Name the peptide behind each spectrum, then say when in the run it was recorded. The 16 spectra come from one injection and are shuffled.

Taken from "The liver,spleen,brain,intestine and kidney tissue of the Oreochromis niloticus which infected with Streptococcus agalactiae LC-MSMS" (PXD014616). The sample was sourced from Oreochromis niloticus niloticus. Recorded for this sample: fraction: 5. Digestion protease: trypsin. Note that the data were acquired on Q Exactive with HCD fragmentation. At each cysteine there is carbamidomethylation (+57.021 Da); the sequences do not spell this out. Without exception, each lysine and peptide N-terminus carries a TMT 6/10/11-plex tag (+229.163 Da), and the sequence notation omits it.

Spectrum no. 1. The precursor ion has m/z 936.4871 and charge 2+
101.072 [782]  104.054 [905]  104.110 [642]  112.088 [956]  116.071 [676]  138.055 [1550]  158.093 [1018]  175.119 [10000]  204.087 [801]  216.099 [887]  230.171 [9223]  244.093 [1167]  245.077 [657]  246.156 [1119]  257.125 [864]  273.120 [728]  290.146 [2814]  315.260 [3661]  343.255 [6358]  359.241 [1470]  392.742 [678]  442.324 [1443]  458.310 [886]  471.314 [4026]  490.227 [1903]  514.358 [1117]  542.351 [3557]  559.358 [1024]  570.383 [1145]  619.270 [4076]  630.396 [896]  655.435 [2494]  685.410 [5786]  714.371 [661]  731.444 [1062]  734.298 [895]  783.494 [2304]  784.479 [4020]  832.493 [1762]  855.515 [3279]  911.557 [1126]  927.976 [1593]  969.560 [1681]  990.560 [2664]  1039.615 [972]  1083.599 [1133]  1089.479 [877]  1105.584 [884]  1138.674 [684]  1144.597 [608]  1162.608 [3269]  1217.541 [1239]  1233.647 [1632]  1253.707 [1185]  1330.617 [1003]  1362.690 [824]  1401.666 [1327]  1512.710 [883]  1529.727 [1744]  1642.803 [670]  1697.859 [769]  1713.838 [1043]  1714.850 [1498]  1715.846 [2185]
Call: IQALQQQVDEAEDR (prob. 0.99)
Peak identities: 175.12 is y1; 230.17 is whole tag; 343.26 is b1; 619.27 is y5; 471.31 is b2; 315.26 is a1; 542.35 is b3; 290.15 is y2; 655.44 is b4; 783.49 is b5; 490.23 is y4; 1529.73 is y13; 927.98 is prec-NH3 2+; 1401.67 is y12; 1217.54 is y10; 1253.71 is b9; 911.56 is b6; 514.36 is a3; 158.09 is y1-NH3; 1330.62 is y11; 1039.62 is b7; 112.09 is Imm-R-NH3; 734.30 is y6; 1089.48 is y9; 257.13 is int(QQ); 101.07 is Imm-Q; 1697.86 is b13; 273.12 is y2-NH3; 1138.67 is b8; 245.08 is int(DE)
RT: 60.2 min

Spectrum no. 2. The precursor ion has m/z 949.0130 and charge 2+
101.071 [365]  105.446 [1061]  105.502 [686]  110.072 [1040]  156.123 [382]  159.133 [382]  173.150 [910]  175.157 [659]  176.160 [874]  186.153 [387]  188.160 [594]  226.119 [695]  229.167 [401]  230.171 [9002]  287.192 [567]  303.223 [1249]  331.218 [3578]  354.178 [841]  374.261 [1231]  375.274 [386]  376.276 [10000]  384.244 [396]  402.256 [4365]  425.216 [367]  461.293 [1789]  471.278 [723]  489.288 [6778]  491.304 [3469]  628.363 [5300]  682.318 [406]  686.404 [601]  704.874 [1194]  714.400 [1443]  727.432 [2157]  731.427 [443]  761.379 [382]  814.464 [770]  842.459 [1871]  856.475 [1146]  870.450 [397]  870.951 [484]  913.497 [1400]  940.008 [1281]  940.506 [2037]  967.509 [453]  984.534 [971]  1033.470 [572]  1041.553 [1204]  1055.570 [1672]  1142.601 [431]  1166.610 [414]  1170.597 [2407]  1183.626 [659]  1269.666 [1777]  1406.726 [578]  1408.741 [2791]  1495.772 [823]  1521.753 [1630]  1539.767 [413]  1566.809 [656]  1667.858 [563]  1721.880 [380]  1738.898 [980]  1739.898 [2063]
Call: TASPQQAQEVHDK (prob. 0.99)
Peak identities: 376.28 is y1; 230.17 is whole tag; 489.29 is b3; 628.36 is y3; 402.26 is b2; 331.22 is b1; 491.30 is y2; 1408.74 is y10; 1170.60 is b9; 727.43 is y4; 940.51 is prec-NH3 2+; 842.46 is b6; 461.29 is a3; 1269.67 is b10; 1055.57 is y7; 1521.75 is b12; 714.40 is b5; 913.50 is b7; 940.01 is prec-H2O 2+; 303.22 is a1; 374.26 is a2; 1041.55 is b8; 704.87 is y10 2+; 856.48 is y5; 110.07 is Imm-H; 984.53 is y6; 354.18 is int(PQQ); 1495.77 is y11; 814.46 is a6; 471.28 is b3-H2O; 226.12 is int(PQ); 1183.63 is y8; 1566.81 is y12; 686.40 is a5; 1406.73 is b11; 967.51 is y6-NH3; 1142.60 is a9; 1166.61 is y8-NH3; 682.32 is int(PQQAQE); 384.24 is b2-H2O; 761.38 is b12 2+; 425.22 is int(PQQA); 101.07 is Imm-Q
RT: 20.3 min

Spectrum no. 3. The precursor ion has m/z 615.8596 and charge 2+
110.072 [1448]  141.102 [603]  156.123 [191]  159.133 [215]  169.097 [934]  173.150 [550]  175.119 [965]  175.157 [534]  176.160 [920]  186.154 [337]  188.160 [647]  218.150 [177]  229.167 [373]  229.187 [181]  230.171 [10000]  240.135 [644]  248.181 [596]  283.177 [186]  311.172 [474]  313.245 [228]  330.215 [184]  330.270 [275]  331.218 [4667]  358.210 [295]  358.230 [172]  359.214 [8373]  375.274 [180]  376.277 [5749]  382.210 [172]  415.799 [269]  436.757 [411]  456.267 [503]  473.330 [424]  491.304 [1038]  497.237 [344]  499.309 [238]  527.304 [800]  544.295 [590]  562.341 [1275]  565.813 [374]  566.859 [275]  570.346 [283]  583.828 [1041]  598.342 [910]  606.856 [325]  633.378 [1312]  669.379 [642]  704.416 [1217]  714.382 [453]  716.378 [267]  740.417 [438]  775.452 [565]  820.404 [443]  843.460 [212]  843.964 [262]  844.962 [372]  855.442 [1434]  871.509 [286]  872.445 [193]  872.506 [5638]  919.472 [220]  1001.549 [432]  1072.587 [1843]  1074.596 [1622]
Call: EPAAAADK (prob. 0.99)
Peak identities: 230.17 is whole tag; 359.21 is b1; 376.28 is y1; 872.51 is y7; 331.22 is a1; 855.44 is b7; 633.38 is y4; 562.34 is y3; 704.42 is y5; 491.30 is y2; 169.10 is int(PA); 598.34 is b4; 527.30 is b3; 240.14 is int(PAA); 669.38 is b5; 141.10 is int(PA-CO); 775.45 is y6; 456.27 is b2; 311.17 is int(PAAA); 740.42 is b6; 436.76 is y7 2+; 497.24 is int(PAAAAD); 606.86 is prec-H2O 2+; 570.35 is a4; 499.31 is a3; 382.21 is int(PAAAA)
RT: 24.8 min

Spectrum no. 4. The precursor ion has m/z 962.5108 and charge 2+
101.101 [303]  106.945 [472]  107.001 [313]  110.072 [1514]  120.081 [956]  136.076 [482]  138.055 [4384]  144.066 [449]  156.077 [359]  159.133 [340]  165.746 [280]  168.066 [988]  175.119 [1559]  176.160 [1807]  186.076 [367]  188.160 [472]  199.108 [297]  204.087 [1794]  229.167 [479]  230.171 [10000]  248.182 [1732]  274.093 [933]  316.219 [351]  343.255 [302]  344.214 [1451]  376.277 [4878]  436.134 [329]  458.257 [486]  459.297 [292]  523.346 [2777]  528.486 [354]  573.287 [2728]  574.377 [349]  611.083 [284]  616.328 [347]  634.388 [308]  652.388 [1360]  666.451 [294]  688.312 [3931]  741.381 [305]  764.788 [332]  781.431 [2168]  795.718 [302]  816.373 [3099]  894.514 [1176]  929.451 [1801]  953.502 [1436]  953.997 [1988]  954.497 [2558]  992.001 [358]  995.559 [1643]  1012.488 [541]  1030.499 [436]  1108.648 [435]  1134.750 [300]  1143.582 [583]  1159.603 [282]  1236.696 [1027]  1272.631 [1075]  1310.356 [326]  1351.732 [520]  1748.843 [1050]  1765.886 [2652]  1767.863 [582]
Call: NNDDQITLEEFK (prob. 0.99)
Peak identities: 230.17 is whole tag; 376.28 is y1; 688.31 is b4; 816.37 is b5; 523.35 is y2; 573.29 is b3; 954.50 is prec-NH3 2+ isotope; 781.43 is y4; 954.00 is prec-NH3 2+; 929.45 is b6; 995.56 is y6; 344.21 is b1; 953.50 is prec-H2O 2+; 652.39 is y3; 894.51 is y5; 1272.63 is b9; 1236.70 is y8; 120.08 is Imm-F; 1143.58 is b8; 1012.49 is b7-H2O; 1351.73 is y9; 458.26 is b2; 1030.50 is b7; 1108.65 is y7; 316.22 is a1
RT: 65.0 min

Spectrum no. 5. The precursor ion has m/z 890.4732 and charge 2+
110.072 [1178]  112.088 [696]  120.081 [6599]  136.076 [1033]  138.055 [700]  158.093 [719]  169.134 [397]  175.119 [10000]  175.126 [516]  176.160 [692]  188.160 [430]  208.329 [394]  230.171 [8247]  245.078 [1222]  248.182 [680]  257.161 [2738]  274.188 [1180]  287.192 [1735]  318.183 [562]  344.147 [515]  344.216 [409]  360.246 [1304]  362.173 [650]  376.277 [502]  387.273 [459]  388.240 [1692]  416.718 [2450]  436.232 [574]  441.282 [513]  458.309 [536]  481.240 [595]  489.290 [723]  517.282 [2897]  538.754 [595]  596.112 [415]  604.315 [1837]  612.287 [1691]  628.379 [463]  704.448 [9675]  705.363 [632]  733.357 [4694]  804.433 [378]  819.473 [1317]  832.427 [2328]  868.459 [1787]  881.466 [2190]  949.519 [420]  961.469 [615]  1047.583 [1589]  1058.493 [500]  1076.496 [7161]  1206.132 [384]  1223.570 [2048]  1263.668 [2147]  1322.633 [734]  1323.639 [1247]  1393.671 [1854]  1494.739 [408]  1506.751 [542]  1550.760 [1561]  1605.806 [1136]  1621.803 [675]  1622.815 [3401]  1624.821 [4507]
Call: GTESEVEDFVAIVR (prob. 0.99)
Peak identities: 175.12 is y1; 704.45 is y6; 230.17 is whole tag; 1076.50 is b8; 120.08 is Imm-F; 733.36 is b5; 517.28 is b3; 257.16 is y2-NH3; 832.43 is b6; 881.47 is prec-H2O 2+; 1263.67 is y11; 1223.57 is b9; 1393.67 is b11; 604.32 is b4; 287.19 is b1; 388.24 is b2; 1047.58 is y9; 819.47 is y7; 360.25 is a2; 245.08 is int(ED); 274.19 is y2; 1322.63 is b10; 489.29 is a3; 158.09 is y1-NH3; 112.09 is Imm-R-NH3; 362.17 is int(DFV); 705.36 is a5; 961.47 is b7; 318.18 is int(FVA); 1506.75 is b12; 458.31 is y4; 344.15 is int(VED); 441.28 is y4-NH3; 1058.49 is b8-H2O; 387.27 is y3; 804.43 is a6
RT: 77.4 min

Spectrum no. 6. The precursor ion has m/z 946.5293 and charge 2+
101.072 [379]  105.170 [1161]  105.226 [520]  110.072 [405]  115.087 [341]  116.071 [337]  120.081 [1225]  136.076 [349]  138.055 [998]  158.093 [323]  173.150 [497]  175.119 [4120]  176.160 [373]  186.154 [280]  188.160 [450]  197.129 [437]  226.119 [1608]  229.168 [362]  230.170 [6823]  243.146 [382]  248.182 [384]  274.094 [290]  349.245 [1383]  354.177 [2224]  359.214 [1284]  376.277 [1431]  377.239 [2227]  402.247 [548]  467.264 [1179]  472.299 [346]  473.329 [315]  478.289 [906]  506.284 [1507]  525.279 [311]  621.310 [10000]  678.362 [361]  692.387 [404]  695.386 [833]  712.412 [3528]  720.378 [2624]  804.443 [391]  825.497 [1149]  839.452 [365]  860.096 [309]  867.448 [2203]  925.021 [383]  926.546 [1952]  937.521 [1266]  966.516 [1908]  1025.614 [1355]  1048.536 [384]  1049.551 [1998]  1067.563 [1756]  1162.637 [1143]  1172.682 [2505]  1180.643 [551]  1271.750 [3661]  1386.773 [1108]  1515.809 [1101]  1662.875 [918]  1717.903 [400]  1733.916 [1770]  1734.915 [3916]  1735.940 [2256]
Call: FEDVFVTIPQQIAR (prob. 0.99)
Peak identities: 621.31 is b3; 230.17 is whole tag; 175.12 is y1; 1271.75 is y11; 712.41 is y6; 720.38 is b4; 1172.68 is y10; 377.24 is b1; 354.18 is int(PQQ); 867.45 is b5; 1049.55 is b7-H2O; 926.55 is y8; 966.52 is b6; 1067.56 is b7; 226.12 is int(PQ); 506.28 is b2; 349.25 is a1; 1025.61 is y9; 937.52 is prec-H2O 2+; 120.08 is Imm-F; 467.26 is int(IPQQ); 825.50 is y7; 1162.64 is b8-H2O; 1386.77 is y12; 1515.81 is y13; 478.29 is a2; 695.39 is y6-NH3; 1180.64 is b8; 692.39 is a4; 101.07 is Imm-Q; 839.45 is a5; 158.09 is y1-NH3
RT: 83.8 min

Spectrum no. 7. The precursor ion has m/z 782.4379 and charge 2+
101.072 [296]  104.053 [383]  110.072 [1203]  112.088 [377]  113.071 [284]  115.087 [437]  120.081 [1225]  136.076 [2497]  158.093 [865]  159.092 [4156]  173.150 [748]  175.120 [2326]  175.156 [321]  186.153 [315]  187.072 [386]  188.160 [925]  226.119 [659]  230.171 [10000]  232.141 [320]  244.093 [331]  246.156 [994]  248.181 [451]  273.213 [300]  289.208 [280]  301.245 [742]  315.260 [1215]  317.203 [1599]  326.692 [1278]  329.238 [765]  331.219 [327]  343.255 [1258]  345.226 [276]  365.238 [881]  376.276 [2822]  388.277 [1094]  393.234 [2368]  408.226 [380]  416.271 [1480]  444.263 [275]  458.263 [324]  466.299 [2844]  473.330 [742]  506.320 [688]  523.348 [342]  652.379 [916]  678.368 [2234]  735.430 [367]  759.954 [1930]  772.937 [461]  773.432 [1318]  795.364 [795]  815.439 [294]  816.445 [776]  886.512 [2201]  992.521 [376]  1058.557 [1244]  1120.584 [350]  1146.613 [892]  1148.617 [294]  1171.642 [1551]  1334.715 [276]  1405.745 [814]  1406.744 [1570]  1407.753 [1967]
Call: YLGDLSGGQVLGR (prob. 0.99)
Peak identities: 230.17 is whole tag; 136.08 is Imm-Y; 393.23 is b1; 175.12 is y1; 678.37 is b4; 886.51 is y9; 1171.64 is y12; 773.43 is y8; 1058.56 is y11; 365.24 is a1; 158.09 is y1-NH3; 506.32 is b2; 112.09 is Imm-R-NH3; 992.52 is b8; 1120.58 is b9; 232.14 is y2; 101.07 is Imm-Q; 345.23 is y3
RT: 63.6 min

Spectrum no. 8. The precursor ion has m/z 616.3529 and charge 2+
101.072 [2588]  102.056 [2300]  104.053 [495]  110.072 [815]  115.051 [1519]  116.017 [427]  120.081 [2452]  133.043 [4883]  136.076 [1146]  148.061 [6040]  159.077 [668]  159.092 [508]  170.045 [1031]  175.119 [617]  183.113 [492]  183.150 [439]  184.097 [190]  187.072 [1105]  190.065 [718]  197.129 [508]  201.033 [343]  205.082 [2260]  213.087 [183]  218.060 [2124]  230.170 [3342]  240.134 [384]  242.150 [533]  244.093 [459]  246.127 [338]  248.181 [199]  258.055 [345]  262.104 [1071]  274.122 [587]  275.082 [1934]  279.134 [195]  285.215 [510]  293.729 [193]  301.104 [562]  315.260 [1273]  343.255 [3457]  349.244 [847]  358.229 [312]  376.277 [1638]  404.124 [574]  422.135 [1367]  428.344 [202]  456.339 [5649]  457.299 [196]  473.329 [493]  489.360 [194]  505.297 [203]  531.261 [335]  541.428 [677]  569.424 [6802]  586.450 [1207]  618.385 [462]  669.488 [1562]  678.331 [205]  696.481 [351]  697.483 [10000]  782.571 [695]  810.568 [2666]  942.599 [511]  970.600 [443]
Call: ILLQLCGGE (prob. 0.99)
Peak identities: 697.48 is b4; 569.42 is b3; 148.06 is y1; 456.34 is b2; 133.04 is Imm-C(cam); 343.26 is b1; 230.17 is whole tag; 810.57 is b5; 101.07 is Imm-Q; 102.06 is Imm-E; 205.08 is y2; 218.06 is int(CG); 275.08 is int(CGG); 669.49 is a4; 115.05 is int(GG); 422.14 is y4; 315.26 is a1; 187.07 is y2-H2O; 262.10 is y3; 190.07 is int(CG-CO); 782.57 is a5; 541.43 is a3; 274.12 is int(LC); 404.12 is y4-H2O; 242.15 is int(LQ); 942.60 is a6; 244.09 is y3-H2O; 970.60 is b6; 246.13 is int(LC-CO); 428.34 is a2
RT: 82.3 min

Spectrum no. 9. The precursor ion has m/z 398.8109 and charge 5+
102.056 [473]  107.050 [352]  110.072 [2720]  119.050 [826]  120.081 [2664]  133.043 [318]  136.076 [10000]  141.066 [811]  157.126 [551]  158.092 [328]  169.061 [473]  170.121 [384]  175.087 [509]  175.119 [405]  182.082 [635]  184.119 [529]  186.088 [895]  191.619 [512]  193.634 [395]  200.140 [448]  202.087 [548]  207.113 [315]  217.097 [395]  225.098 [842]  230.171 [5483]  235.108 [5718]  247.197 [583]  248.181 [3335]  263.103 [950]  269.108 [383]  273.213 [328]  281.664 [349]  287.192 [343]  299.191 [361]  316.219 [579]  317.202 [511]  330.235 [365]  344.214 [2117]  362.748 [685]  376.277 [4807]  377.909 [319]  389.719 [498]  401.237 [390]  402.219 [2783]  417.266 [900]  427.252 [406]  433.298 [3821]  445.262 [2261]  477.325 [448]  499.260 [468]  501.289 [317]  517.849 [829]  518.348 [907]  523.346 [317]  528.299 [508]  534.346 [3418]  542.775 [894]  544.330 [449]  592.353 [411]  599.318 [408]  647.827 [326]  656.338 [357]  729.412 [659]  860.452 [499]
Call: NTYANLSHMHSEK (prob. 0.99)
Peak identities: 136.08 is Imm-Y; 230.17 is whole tag; 376.28 is y1; 110.07 is Imm-H; 445.26 is b2; 344.21 is b1; 417.27 is a2; 542.78 is y7 2+; 729.41 is y4; 316.22 is a1; 860.45 is y5; 102.06 is Imm-E; 499.26 is y6 2+; 592.35 is y3; 599.32 is y8 2+; 427.25 is b2-H2O; 656.34 is y9 2+; 647.83 is y9-NH3 2+
RT: 24.9 min

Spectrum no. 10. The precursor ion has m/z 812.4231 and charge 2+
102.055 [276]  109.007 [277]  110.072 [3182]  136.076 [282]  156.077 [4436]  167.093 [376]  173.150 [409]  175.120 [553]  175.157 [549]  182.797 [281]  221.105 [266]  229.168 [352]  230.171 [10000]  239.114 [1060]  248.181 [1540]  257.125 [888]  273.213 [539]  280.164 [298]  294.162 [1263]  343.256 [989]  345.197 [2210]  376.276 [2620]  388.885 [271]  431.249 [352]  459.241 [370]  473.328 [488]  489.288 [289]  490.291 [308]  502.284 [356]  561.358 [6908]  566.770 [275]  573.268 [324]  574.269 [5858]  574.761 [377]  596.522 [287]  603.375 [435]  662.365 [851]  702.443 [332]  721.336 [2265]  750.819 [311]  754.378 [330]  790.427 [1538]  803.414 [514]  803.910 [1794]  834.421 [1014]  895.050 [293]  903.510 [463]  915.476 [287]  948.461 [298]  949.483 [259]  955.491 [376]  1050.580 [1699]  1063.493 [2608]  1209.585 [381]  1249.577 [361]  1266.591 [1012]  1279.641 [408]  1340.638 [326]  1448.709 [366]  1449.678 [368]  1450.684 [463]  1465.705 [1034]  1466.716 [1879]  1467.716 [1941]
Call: DNDFINDGQK (prob. 0.99)
Peak identities: 230.17 is whole tag; 561.36 is y3; 574.27 is b3; 376.28 is y1; 1063.49 is b7; 721.34 is b4; 345.20 is b1; 803.91 is prec-NH3 2+; 1050.58 is y7; 790.43 is y5; 834.42 is b5; 803.41 is prec-H2O 2+; 903.51 is y6; 1279.64 is y9; 459.24 is b2; 431.25 is a2; 948.46 is b6
RT: 45.3 min

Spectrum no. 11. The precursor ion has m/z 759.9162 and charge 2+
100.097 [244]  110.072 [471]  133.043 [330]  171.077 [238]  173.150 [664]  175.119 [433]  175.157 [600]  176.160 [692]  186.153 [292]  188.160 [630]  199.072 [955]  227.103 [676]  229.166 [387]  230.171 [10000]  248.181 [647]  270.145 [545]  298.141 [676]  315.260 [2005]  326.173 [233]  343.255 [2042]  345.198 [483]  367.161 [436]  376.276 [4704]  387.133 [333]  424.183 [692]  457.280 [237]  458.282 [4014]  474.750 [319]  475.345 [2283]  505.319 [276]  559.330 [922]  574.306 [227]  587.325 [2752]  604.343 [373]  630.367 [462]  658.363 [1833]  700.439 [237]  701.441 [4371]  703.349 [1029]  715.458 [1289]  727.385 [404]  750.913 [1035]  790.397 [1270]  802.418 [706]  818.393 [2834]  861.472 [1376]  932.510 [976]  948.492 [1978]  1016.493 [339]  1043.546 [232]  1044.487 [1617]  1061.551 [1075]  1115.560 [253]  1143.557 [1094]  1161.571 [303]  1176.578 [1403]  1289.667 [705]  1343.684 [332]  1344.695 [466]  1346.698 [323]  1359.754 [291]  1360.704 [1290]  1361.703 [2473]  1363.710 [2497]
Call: IDEACPEVK (prob. 0.99)
Peak identities: 230.17 is whole tag; 376.28 is y1; 701.44 is y4; 458.28 is b2; 818.39 is b5; 587.33 is b3; 475.35 is y2; 343.26 is b1; 315.26 is a1; 658.36 is b4; 1044.49 is b7; 1176.58 is y8; 861.47 is y5; 790.40 is a5; 1143.56 is b8; 1061.55 is y7; 750.91 is prec-H2O 2+; 932.51 is y6; 559.33 is a3; 227.10 is int(PE); 630.37 is a4; 1016.49 is a7; 387.13 is int(CPE); 133.04 is Imm-C(cam); 1115.56 is a8; 326.17 is int(PEV); 1043.55 is y7-H2O
RT: 42.2 min

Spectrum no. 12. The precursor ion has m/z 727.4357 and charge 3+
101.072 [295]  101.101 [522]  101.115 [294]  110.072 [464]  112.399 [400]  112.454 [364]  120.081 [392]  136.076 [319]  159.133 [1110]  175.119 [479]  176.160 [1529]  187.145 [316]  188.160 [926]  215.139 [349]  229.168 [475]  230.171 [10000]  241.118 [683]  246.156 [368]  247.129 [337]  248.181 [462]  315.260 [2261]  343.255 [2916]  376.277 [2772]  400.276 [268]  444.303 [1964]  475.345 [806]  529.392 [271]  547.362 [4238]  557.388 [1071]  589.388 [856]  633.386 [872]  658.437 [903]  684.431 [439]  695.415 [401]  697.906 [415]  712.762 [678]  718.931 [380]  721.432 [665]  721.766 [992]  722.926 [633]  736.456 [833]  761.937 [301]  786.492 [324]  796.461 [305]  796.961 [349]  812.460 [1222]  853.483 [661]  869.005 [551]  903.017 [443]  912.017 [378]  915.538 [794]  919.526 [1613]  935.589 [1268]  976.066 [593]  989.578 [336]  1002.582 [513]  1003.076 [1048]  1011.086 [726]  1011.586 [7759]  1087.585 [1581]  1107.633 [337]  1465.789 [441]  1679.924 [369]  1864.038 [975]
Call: ITITQEGDKFNVK (prob. 0.99)
Peak identities: 230.17 is whole tag; 547.36 is y5 2+; 343.26 is b1; 376.28 is y1; 315.26 is a1; 444.30 is b2; 919.53 is y12 2+; 1087.59 is b8; 812.46 is y10 2+; 557.39 is b3; 721.77 is prec-NH3 3+; 658.44 is b4; 633.39 is y7 2+; 589.39 is y3; 736.46 is y4; 475.35 is y2; 915.54 is b6; 721.43 is prec-H2O 3+; 853.48 is b11 2+; 722.93 is b9 2+; 869.01 is y11 2+; 903.02 is b12 2+; 697.91 is y8 2+; 120.08 is Imm-F; 215.14 is int(TI); 796.96 is b10 2+ isotope; 786.49 is b5; 187.15 is int(TI-CO); 796.46 is b10 2+; 761.94 is y9 2+; 101.07 is Imm-Q; 529.39 is a3
RT: 56.9 min

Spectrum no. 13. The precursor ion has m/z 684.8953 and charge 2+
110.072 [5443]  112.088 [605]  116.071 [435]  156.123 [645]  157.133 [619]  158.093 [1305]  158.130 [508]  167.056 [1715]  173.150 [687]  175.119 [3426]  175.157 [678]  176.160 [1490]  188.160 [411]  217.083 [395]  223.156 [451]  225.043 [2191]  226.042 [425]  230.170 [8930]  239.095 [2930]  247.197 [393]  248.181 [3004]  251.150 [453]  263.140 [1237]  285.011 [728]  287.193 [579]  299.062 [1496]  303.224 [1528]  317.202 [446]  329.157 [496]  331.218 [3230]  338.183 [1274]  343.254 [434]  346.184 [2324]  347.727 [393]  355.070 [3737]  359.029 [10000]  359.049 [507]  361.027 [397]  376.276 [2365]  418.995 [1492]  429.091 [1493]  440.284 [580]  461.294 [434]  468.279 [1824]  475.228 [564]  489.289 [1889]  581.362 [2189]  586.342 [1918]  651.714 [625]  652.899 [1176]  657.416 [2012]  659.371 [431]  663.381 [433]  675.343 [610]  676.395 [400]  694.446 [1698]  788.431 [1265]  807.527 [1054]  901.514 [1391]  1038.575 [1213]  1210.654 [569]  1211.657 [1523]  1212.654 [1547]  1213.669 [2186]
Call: THLLLSEGNR (prob. 0.99)
Peak identities: 230.17 is whole tag; 110.07 is Imm-H; 175.12 is y1; 331.22 is b1; 346.18 is y3; 581.36 is b3; 468.28 is b2; 694.45 is b4; 303.22 is a1; 901.51 is y8; 158.09 is y1-NH3; 788.43 is y7; 1038.58 is y9; 807.53 is b5; 675.34 is y6; 112.09 is Imm-R-NH3; 440.28 is a2; 475.23 is y4; 329.16 is y3-NH3
RT: 32.9 min

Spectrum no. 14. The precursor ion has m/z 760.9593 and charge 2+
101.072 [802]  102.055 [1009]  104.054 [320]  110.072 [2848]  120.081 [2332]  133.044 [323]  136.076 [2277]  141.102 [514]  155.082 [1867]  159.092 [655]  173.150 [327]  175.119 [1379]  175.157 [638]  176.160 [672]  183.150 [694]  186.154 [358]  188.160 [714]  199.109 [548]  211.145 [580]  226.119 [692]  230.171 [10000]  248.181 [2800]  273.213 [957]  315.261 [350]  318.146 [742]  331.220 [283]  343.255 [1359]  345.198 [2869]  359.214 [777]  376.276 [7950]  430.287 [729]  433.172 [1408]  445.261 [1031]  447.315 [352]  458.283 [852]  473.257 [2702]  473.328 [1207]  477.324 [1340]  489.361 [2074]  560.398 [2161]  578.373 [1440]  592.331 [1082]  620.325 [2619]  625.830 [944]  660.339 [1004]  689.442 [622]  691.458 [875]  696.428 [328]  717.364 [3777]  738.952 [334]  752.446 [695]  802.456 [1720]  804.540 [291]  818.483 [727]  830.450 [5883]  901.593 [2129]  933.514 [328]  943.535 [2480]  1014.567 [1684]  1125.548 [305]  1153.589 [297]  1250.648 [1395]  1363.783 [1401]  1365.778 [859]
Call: DQFPLLTTK (prob. 0.99)
Peak identities: 230.17 is whole tag; 376.28 is y1; 345.20 is b1; 473.26 is b2; 620.33 is b3; 120.08 is Imm-F; 901.59 is y6; 578.37 is y3; 477.32 is y2; 592.33 is a3; 445.26 is a2; 691.46 is y4; 101.07 is Imm-Q; 752.45 is prec-NH3 2+; 183.15 is int(PL-CO); 211.15 is int(PL); 804.54 is y5
RT: 66.8 min

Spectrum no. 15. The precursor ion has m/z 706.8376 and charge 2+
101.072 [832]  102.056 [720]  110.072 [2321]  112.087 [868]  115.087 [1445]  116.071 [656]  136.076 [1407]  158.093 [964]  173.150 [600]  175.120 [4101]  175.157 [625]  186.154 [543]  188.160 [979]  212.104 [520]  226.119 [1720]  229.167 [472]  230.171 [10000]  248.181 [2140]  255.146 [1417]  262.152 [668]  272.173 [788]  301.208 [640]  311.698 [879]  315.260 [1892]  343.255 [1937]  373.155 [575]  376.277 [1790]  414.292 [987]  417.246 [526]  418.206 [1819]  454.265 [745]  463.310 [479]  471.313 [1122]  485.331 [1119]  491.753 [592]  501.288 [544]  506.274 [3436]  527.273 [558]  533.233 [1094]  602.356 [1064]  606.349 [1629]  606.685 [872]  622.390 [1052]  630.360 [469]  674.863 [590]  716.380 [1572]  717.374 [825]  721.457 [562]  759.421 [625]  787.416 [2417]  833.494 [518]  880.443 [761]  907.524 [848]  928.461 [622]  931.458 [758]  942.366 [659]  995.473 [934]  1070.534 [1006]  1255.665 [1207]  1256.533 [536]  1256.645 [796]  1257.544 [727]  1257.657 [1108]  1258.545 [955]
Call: LQMYDDNER (prob. 0.99)
Peak identities: 230.17 is whole tag; 175.12 is y1; 343.26 is b1; 315.26 is a1; 418.21 is y3; 136.08 is Imm-Y; 471.31 is b2; 533.23 is y4; 602.36 is b3; 158.09 is y1-NH3; 995.47 is b6; 112.09 is Imm-R-NH3; 101.07 is Imm-Q; 880.44 is b5; 102.06 is Imm-E; 942.37 is y7
RT: 42.3 min

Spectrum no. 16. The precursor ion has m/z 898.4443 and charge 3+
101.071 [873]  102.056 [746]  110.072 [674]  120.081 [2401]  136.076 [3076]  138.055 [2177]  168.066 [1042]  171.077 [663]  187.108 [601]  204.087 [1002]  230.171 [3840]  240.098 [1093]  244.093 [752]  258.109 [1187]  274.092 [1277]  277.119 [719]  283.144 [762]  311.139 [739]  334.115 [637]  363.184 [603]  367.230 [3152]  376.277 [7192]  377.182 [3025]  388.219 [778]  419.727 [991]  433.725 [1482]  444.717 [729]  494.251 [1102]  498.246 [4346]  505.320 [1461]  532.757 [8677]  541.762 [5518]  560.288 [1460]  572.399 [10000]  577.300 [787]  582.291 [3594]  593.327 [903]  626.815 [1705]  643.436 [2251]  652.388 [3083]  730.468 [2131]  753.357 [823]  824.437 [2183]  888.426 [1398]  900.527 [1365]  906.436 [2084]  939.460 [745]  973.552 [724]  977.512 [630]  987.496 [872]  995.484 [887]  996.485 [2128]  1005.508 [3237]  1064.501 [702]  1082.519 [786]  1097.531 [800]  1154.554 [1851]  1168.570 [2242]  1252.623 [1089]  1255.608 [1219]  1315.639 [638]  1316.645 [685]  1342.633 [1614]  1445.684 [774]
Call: HPECLESVAVSTGTGDGDFEK (prob. 0.99)
Peak identities: 532.76 is b7-H2O 2+; 376.28 is y1; 541.76 is b7 2+; 498.25 is b6 2+; 230.17 is whole tag; 582.29 is b8-H2O 2+; 367.23 is b1; 652.39 is y3; 377.18 is b4 2+; 120.08 is Imm-F; 824.44 is y5; 996.49 is y7; 1154.55 is y9; 626.82 is b9 2+; 1342.63 is y11; 433.73 is b5 2+; 505.32 is y2; 1255.61 is y10; 1252.62 is b9; 593.33 is b3; 995.48 is b6; 753.36 is b4; 1097.53 is y8; 1082.52 is b7; 102.06 is Imm-E; 939.46 is y6; 277.12 is int(FE); 1064.50 is b7-H2O; 110.07 is Imm-H; 187.11 is int(SV)
RT: 53.7 min